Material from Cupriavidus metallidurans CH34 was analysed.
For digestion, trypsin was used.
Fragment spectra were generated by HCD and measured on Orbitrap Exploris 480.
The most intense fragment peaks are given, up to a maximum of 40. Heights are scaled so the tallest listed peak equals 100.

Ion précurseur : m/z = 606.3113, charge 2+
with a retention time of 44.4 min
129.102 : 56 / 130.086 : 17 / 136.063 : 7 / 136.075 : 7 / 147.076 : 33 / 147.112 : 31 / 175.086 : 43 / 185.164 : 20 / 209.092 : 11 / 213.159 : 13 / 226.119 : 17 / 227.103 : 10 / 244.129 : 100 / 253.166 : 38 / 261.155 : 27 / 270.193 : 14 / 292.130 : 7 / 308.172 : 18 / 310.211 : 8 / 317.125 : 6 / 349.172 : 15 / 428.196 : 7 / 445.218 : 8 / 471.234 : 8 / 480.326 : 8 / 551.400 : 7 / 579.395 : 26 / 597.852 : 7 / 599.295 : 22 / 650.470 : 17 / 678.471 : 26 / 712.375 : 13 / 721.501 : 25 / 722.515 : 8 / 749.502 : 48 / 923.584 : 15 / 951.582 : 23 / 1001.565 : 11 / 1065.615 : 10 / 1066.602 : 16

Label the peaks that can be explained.
244.129: y2, 147.076: y1, 599.295: b5, 308.172: b3, 226.119: y2-H2O, 712.375: b6, 227.103: y2-NH3, 471.234: b4, 136.075: imm. Y

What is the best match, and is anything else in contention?
GLHYQIQQPQ
Estimated confidence: secure

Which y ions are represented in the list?
y1 and y2.

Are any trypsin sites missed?
No missed cleavages.